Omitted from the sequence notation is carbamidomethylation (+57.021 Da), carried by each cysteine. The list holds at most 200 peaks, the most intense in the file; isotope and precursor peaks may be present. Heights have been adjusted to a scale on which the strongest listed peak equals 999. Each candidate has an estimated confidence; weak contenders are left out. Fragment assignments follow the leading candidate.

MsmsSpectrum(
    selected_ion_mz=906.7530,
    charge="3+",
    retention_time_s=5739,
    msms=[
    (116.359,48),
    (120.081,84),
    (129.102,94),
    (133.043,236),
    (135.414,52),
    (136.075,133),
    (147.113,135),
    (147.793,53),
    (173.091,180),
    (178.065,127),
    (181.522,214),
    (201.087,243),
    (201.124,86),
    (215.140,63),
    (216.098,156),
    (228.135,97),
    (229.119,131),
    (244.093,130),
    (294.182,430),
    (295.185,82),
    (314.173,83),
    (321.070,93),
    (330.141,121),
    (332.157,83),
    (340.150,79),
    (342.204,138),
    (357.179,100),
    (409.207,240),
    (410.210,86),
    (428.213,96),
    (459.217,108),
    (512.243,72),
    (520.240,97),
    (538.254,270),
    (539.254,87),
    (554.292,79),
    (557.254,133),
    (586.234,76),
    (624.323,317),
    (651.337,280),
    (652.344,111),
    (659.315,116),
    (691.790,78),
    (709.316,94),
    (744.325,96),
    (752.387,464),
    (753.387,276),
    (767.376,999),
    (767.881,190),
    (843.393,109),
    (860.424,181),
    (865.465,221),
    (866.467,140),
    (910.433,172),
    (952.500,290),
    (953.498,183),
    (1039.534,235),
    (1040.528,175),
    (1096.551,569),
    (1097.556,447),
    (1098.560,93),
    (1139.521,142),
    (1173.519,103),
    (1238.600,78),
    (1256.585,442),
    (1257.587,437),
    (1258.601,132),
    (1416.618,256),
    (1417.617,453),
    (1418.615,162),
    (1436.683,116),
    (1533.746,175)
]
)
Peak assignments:
- y1, 147.113
- y2, 294.182
- y3, 409.207
- y4, 538.254
- y5, 651.337
- y6, 752.387
- y7, 865.465
- y8, 952.500
- y9, 1039.534
- y10, 1096.551
- y11, 1256.585
- y12, 1416.618
- b2, 201.087
- b3, 314.173
- b4, 428.213
- b5, 557.254
- b8, 860.424
- y1-H2O, 129.102
- y4-H2O, 520.240
- b7-NH3, 744.325
- b8-NH3, 843.393
- a2, 173.091
- internal SL, 201.124
- internal LT, 215.140
- internal NT, 216.098
- internal LN, 228.135
- internal NE, 244.093
- internal CC, 321.070
- internal NTGG, 330.141
- internal ELN, 357.179
- imm(F), 120.081
- imm(C(cam)), 133.043
- y2+i, 295.185
- y3+i, 410.210
- y4+i, 539.254
- y5+i, 652.344
- y6+i, 753.387
- y7+i, 866.467
- y8+i, 953.498
- y9+i, 1040.528
- y10+i, 1097.556
- y10+2i, 1098.560
- y11+i, 1257.587
- y11+2i, 1258.601
Suggested sequence: AELNEFGVNTGGLCCGSSLTLEDFK
Certainty: 0.99
Modifications: only the fixed ones | Theoretical neutral mass: 2717.2313 Da | Precursor error: +2.2 ppm | Share of listed intensity explained: 65% | Bond coverage: 17 of 24 | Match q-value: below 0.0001 | Species: Toxoplasma gondii
Looks chimeric with: DLLLQDLSAGDASSPAYAYAAPPSLGAGGASDPSHQR, charge 4, m/z 907.44; its peaks: b2 229.119, b3 342.204, y5 624.323, y12 1139.521, y15 1436.683, y16 1533.746

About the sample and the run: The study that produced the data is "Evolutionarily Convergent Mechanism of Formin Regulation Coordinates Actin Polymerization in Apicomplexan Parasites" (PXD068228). The sample was taken from Toxoplasma gondii ME49. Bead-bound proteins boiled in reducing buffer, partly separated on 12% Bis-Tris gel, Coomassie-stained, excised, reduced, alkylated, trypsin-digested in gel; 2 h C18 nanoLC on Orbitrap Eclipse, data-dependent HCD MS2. Sample details: strain: ME49; extract: in-gel tryptic digest. The sample was digested using trypsin. MS used: Orbitrap Eclipse.